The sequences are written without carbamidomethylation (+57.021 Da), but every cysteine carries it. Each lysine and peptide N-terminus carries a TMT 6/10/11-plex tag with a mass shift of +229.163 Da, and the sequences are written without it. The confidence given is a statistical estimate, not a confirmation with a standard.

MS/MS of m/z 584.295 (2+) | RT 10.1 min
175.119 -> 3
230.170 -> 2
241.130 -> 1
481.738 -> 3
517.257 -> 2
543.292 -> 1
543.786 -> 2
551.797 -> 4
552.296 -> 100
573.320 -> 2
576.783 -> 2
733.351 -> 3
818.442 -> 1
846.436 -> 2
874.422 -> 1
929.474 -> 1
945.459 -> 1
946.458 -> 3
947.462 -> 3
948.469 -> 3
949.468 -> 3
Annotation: y1 175.12; b3 573.32; b4 733.35; b5 846.44; b6-CH4SO 929.47; a5 818.44; prec-CH4SO²⁺ 552.30; cleaved tag 230.17
Best match: SQQCLM[Oxidation]R
How sure: 0.90
Modified residues: oxidation on M6
Monoisotopic mass: 1166.5739 Da
Matched intensity: 80%
Source protein: Acrosin-binding protein (ACRBP, Q8NEB7)
Residues: 492-498
Species: Homo sapiens
Measured neutral mass: 1166.575 Da
Order not fixed by the main ion series: S1-Q3

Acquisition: The biological material was derived from Homo sapiens. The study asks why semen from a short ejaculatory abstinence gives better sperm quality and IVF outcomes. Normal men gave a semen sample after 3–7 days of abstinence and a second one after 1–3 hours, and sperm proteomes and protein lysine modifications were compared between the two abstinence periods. Experimental condition: material: sperm from semen; clinical group: normal. The digest was prepared with trypsin. How were the spectra acquired? On Orbitrap Fusion, using HCD.